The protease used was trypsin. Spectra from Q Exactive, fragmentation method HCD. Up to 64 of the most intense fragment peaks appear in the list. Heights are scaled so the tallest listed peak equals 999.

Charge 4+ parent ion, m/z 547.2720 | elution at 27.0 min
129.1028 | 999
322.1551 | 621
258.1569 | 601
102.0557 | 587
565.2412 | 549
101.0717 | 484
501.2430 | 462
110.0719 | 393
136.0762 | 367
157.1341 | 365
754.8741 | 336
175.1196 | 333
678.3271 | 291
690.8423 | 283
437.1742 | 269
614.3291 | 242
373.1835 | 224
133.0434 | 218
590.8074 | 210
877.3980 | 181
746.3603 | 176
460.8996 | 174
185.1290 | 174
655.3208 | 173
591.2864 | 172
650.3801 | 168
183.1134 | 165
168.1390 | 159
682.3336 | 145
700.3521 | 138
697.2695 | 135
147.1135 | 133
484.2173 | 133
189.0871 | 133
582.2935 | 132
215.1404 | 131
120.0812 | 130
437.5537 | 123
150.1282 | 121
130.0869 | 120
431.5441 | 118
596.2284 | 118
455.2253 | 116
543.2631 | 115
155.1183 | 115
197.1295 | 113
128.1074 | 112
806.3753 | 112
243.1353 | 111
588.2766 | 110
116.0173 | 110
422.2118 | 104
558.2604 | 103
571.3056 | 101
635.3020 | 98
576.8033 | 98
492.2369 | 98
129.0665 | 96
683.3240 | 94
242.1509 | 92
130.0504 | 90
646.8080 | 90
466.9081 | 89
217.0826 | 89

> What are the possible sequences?
KALEEETKNHEAQIQDM[+15.9949]R
Confidence in the match: 0.99

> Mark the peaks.
y1 (175.1196), y2 (322.1551), y4 (565.2412), y5 (678.3271), y6 (806.3753), b5 (571.3056), b6 (700.3521), b10++ (590.8074), b11++ (655.3208), b12++ (690.8423), b12+++ (460.8996), b13++ (754.8741), y2-CH4SO (258.1569), y3-CH4SO (373.1835), y4-CH4SO (501.2430), y5-CH4SO (614.3291), b2-NH3 (183.1134), b6-H2O (682.3336), b6-NH3 (683.3240), b10-NH3++ (582.2935), b11-NH3++ (646.8080), b13-NH3++ (746.3603), Imm-Q (101.0717), Imm-E (102.0557), Imm-H (110.0719)